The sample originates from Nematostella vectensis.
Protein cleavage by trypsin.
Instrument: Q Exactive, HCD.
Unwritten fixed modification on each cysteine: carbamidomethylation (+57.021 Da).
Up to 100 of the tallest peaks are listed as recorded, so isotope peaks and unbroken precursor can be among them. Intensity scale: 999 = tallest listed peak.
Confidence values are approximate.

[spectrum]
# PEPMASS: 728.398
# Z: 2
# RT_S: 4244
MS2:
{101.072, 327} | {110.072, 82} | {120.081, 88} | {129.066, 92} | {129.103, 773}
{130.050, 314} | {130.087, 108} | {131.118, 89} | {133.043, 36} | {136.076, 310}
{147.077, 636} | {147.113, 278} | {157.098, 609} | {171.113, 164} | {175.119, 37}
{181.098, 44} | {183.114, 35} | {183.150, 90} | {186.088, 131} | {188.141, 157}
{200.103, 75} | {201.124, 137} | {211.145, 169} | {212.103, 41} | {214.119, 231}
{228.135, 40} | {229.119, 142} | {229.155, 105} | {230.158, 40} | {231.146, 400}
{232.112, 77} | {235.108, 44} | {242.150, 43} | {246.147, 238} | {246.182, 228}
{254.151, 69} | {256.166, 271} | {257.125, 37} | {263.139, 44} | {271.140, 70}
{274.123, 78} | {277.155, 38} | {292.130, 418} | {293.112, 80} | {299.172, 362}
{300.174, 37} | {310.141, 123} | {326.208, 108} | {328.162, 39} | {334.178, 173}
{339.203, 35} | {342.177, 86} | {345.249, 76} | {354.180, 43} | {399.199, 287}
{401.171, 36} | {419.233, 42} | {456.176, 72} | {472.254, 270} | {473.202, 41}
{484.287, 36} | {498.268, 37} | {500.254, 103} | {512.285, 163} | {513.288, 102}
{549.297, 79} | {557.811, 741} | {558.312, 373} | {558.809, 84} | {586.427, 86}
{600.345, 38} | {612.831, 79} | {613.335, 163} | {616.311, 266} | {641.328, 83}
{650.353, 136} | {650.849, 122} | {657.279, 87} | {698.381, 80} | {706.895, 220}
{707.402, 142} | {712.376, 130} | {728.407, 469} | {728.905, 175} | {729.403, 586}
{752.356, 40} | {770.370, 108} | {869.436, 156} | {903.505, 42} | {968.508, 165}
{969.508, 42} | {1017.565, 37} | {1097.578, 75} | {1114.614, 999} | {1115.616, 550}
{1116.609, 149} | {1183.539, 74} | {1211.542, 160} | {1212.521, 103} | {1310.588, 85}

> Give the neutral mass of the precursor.
First m/z − 1.00728, then × 2: 1454.781 Da.

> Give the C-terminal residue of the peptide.
Residue: lysine (K).

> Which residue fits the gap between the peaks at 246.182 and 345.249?
Gap 99.067: valine (V), residue mass 99.068.

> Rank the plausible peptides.
(+43.01)-LGQPNSDDKIVVK
Conf.: 0.90

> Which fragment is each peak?
101.07 imm. Q, 129.10 a1, 130.09 y1-NH3, 147.11 y1, 157.10 b1, 214.12 b2, 229.16 y2-NH3, 230.16 y2-NH3 13C, 246.18 y2, 342.18 b3, 345.25 y3, 549.30 y10-NH3 2+, 557.81 y10 2+, 558.31 y10 2+ 13C, 558.81 y10 2+ 13C2, 586.43 y5, 612.83 y11-H2O 2+, 613.34 y11-NH3 2+, 650.35 y12 2+, 903.51 y8, 1017.57 y9, 1097.58 y10-NH3, 1114.61 y10, 1115.62 y10 13C

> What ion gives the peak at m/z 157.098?
m/z 157.098 is identified as b1, representing the first residue (L), charge 1+.

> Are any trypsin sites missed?
No cut occurred after K9, so the count is 1.

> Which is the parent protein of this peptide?
Costars family protein v1g158749 (v1g158749, A7RHL5), residues 17 to 29.